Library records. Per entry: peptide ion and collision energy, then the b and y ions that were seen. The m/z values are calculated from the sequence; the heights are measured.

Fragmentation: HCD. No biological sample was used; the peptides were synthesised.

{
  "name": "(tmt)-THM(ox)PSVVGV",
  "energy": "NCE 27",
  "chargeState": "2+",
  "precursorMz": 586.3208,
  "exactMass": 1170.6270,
  "MZ": [118.086, 175.108, 274.176, 356.686, 373.245, 400.202, 449.736, 468.277, 499.271, 527.781, 557.329, 615.312, 704.365, 799.397, 898.465, 997.534],
  "RelativeIntensity": [1, 5, 11, 2, 2, 36, 89, 8, 100, 37, 11, 22, 1, 3, 14, 2],
  "assignment": ["y1", "y2", "y3", "b4^2+", "y4", "b5^2+", "b6^2+", "b2", "b7^2+", "b8^2+", "y6", "b3", "y7", "b5", "b6", "b7"]
}

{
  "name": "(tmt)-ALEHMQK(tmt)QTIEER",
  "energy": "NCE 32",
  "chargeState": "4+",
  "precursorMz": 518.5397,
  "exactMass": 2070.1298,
  "MZ": [175.119, 301.207, 304.162, 340.700, 406.220, 414.291, 432.921, 433.204, 464.589, 470.250, 475.608, 509.290, 510.275, 543.334, 546.288, 546.985, 566.830, 589.999, 590.984, 630.859, 633.013, 647.336, 648.879, 680.393, 696.379, 712.908, 763.432, 764.909, 775.394, 811.433],
  "RelativeIntensity": [20, 5, 41, 100, 14, 13, 31, 7, 5, 20, 22, 15, 22, 97, 14, 7, 56, 35, 3, 98, 16, 19, 4, 36, 98, 1, 1, 7, 18, 4],
  "assignment": ["y1", "b1", "y2", "b4^2+", "b5^2+", "b2", "b7^3+", "y3", "y9^3+", "b6^2+", "b8^3+", "b9^3+", "y10^3+", "b3", "y4", "b10^3+", "y7^2+", "b11^3+", "y12^3+", "y8^2+", "b12^3+", "y5", "b7^2+", "b4", "y9^2+", "b8^2+", "b9^2+", "y10^2+", "y6", "b5"]
}

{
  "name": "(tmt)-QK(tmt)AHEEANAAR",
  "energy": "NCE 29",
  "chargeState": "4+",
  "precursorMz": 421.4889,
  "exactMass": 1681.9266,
  "MZ": [175.119, 246.156, 308.532, 317.193, 351.547, 358.247, 393.766, 394.561, 418.240, 431.236, 456.254, 462.295, 502.273, 526.816, 591.338, 626.856, 631.316, 760.358],
  "RelativeIntensity": [18, 13, 42, 17, 67, 8, 44, 100, 55, 48, 17, 100, 55, 12, 12, 9, 28, 19],
  "assignment": ["y1", "y2", "b4^3+", "y3", "b5^3+", "b2^2+", "b3^2+", "b6^3+", "b7^3+", "y4", "b8^3+", "b4^2+", "y5", "b5^2+", "b6^2+", "b7^2+", "y6", "y7"]
}